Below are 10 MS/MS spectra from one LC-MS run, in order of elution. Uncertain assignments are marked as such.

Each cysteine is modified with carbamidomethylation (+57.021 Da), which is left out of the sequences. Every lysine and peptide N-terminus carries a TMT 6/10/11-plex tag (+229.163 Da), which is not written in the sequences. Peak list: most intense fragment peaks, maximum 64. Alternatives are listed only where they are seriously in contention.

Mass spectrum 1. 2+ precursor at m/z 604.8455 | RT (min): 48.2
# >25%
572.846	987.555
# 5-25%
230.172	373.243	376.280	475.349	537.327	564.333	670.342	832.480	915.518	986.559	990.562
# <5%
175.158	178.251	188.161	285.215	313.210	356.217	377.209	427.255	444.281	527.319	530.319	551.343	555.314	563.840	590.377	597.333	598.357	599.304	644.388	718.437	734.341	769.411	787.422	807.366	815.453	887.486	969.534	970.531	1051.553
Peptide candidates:
* GM[+15.9949]GENVK (0.35)
* something else (0.65)
Fragment annotation:
376.280  y1
475.349  y2
718.437  y4
734.341  b5
230.172  intact tag

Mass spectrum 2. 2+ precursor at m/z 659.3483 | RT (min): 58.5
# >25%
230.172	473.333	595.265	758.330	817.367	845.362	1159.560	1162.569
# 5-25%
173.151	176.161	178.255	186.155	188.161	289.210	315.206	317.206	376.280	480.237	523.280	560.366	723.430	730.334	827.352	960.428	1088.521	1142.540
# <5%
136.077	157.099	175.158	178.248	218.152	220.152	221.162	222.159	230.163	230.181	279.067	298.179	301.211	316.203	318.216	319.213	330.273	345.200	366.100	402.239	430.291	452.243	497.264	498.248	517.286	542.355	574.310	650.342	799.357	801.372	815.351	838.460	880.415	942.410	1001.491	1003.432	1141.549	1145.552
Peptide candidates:
* SM[+31.9898]DYSPK (0.90)
Fragment annotation:
376.280  y1
473.333  y2
560.366  y3
723.430  y4
838.460  y5
1001.491  y6
317.206  b1
480.237  b2
595.265  b3
758.330  b4
845.362  b5
942.410  b6
542.355  y3-H2O
827.352  b5-H2O
289.210  a1
452.243  a2
730.334  a4
817.367  a5
650.342  precursor-H2O^2
279.067  M[+31.9898]D internal
136.077  imm(Y)
230.172  intact tag

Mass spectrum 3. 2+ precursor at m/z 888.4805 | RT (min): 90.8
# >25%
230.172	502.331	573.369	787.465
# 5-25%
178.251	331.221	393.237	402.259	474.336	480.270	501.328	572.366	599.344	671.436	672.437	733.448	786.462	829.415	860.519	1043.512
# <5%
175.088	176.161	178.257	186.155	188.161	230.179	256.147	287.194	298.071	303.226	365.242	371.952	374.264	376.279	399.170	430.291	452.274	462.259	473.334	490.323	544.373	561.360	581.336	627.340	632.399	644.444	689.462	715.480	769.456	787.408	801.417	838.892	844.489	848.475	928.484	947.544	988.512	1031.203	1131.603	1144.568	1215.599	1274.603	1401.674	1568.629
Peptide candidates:
* YSFW[+15.9949]VDTAANK (0.90)
Fragment annotation:
376.279  y1
490.323  y2
561.360  y3
632.399  y4
733.448  y5
848.475  y6
947.544  y7
393.237  b1
480.270  b2
627.340  b3
829.415  b4
928.484  b5
1043.512  b6
1144.568  b7
1215.599  b8
1131.603  y8-H2O
462.259  b2-H2O
365.242  a1
452.274  a2
599.344  a3
801.417  a4
230.172  intact tag

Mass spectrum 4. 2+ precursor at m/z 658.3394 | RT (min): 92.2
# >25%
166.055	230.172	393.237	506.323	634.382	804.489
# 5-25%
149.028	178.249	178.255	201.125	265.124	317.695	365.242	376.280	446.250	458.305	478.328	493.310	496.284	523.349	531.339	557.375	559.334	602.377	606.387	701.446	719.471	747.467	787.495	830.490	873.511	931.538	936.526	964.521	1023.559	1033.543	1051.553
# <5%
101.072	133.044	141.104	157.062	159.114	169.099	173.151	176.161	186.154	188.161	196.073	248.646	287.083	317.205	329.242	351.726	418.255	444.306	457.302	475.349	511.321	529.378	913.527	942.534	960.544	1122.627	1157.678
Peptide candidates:
* YLQIGCSVM[+15.9949] (0.99)
Fragment annotation:
166.055  y1
265.124  y2
393.237  b1
506.323  b2
634.382  b3
747.467  b4
804.489  b5
964.521  b6
1051.553  b7
201.125  y2-CH4SO
1033.543  b7-H2O
365.242  a1
478.328  a2
606.387  a3
719.471  a4
936.526  a6
1023.559  a7
101.072  imm(Q)
133.044  imm(C(cam))
230.172  intact tag

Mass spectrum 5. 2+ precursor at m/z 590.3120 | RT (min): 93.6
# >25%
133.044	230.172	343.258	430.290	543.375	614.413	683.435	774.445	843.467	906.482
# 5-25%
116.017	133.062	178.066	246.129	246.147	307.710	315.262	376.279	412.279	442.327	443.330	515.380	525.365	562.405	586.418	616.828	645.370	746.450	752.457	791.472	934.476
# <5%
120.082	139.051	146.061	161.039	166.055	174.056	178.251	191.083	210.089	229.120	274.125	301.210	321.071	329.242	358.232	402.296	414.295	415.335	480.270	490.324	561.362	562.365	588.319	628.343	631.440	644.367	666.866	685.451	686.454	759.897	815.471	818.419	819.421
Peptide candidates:
* ISLACCLN (0.99)
Fragment annotation:
133.062  y1
246.147  y2
343.258  b1
430.290  b2
543.375  b3
614.413  b4
774.445  b5
934.476  b6
229.120  y2-NH3
412.279  b2-H2O
525.365  b3-H2O
315.262  a1
402.296  a2
515.380  a3
586.418  a4
746.450  a5
906.482  a6
246.129  CL-CO internal
274.125  CL internal
321.071  CC internal
133.044  imm(C(cam))
230.172  intact tag

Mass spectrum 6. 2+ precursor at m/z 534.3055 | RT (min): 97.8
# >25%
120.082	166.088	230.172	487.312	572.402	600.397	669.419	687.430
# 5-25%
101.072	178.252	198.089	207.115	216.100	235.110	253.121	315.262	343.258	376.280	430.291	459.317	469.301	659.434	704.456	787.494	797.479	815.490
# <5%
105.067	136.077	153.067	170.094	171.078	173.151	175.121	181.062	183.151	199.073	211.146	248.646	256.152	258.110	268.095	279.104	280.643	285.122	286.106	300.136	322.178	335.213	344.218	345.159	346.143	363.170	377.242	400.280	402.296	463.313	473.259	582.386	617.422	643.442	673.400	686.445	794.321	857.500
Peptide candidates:
* LSGLSQSF (0.99)
Fragment annotation:
166.088  y1
253.121  y2
343.258  b1
430.291  b2
487.312  b3
600.397  b4
687.430  b5
815.490  b6
235.110  y2-H2O
363.170  y3-H2O
469.301  b3-H2O
582.386  b4-H2O
669.419  b5-H2O
797.479  b6-H2O
315.262  a1
402.296  a2
459.317  a3
572.402  a4
659.434  a5
787.494  a6
198.089  SQ-H2O internal
216.100  SQ internal
101.072  imm(Q)
120.082  imm(F)
230.172  intact tag

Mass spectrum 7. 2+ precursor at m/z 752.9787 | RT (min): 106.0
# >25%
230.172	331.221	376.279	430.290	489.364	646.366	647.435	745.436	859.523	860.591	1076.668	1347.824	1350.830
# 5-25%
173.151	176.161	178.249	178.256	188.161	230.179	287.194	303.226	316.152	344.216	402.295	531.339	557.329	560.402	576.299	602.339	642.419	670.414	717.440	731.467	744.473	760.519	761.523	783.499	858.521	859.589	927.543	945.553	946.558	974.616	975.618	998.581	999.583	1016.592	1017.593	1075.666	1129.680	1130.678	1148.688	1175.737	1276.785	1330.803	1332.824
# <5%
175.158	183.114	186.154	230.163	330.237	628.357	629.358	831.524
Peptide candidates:
* TVTDVISALK (0.99)
Fragment annotation:
376.279  y1
489.364  y2
560.402  y3
647.435  y4
760.519  y5
859.589  y6
974.616  y7
1075.666  y8
331.221  b1
430.290  b2
531.339  b3
646.366  b4
745.436  b5
858.521  b6
945.553  b7
1016.592  b8
1129.680  b9
628.357  b4-H2O
927.543  b7-H2O
998.581  b8-H2O
303.226  a1
402.295  a2
717.440  a5
316.152  VTD internal
230.172  intact tag

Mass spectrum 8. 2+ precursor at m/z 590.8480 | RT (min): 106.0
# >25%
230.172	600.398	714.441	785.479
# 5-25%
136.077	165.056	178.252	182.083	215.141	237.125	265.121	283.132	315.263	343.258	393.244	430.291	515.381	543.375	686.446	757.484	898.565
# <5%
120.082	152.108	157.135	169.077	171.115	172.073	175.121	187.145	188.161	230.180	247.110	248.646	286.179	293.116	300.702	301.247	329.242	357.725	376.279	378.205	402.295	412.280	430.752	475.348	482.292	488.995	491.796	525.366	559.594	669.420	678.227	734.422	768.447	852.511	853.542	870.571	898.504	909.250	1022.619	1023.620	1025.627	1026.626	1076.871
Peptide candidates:
* ISLGNALTY (0.99)
Fragment annotation:
182.083  y1
283.132  y2
343.258  b1
430.291  b2
543.375  b3
600.398  b4
714.441  b5
785.479  b6
898.565  b7
265.121  y2-H2O
378.205  y3-H2O
412.280  b2-H2O
525.366  b3-H2O
768.447  b6-NH3
315.263  a1
402.295  a2
515.381  a3
686.446  a5
757.484  a6
870.571  a7
171.115  LG internal
172.073  GN internal
187.145  LT-CO internal
215.141  LT internal
286.179  ALT internal
136.077  imm(Y)
230.172  intact tag

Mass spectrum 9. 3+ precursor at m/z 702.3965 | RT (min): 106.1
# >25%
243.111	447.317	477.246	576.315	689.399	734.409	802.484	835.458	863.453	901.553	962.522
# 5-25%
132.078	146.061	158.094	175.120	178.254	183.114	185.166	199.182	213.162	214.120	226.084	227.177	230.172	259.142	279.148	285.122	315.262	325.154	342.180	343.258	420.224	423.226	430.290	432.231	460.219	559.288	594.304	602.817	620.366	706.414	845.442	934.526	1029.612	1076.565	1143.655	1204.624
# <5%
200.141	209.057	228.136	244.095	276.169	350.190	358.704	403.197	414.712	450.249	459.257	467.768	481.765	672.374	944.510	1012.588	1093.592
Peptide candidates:
* LSW[+3.9949]NEVNQVILVGGSTR (0.90)
Fragment annotation:
175.120  y1
276.169  y2
420.224  y4
477.246  y5
576.315  y6
689.399  y7
802.484  y8
901.553  y9
1029.612  y10
1143.655  y11
343.258  b1
430.290  b2
620.366  b3
734.409  b4
863.453  b5
962.522  b6
1076.565  b7
1204.624  b8
158.094  y1-NH3
259.142  y2-NH3
403.197  y4-NH3
460.219  y5-NH3
559.288  y6-NH3
672.374  y7-NH3
1012.588  y10-NH3
845.442  b5-H2O
944.510  b6-H2O
315.262  a1
706.414  a4
835.458  a5
934.526  a6
185.166  VI-CO internal
199.182  IL-CO internal
200.141  QV-CO internal
213.162  VI internal
214.120  VN internal
226.084  NE-H2O internal
227.177  IL internal
228.136  QV internal
243.111  NQ internal
244.095  NE internal
342.180  VNQ internal
230.172  intact tag

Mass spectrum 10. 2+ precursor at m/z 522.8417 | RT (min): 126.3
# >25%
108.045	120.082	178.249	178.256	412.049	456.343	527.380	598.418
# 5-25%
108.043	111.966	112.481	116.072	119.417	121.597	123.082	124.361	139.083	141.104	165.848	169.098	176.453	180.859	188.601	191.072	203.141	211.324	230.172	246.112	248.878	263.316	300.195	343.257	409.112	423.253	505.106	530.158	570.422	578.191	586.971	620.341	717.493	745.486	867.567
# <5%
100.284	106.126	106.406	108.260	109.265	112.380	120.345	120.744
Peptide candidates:
* LIAAFPAL (0.99)
Fragment annotation:
203.141  y2
300.195  y3
343.257  b1
456.343  b2
527.380  b3
598.418  b4
745.486  b5
570.422  a4
717.493  a5
120.082  imm(F)
230.172  intact tag

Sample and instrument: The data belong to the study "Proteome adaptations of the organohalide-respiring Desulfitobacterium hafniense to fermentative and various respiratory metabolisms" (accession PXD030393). The specimen is from Desulfitobacterium hafniense DCB-2. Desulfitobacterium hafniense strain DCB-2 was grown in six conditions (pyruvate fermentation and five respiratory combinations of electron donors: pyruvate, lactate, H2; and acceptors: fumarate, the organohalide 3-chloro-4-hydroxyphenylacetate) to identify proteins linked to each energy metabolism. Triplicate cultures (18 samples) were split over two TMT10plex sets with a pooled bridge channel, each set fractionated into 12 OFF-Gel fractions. The sample: strain: DCB-2; material: cells; extract: OFF-Gel peptide fraction; fraction: 06. The enzyme used for digestion was trypsin. Peptides were fragmented with HCD and the spectra were recorded on Orbitrap Fusion Lumos.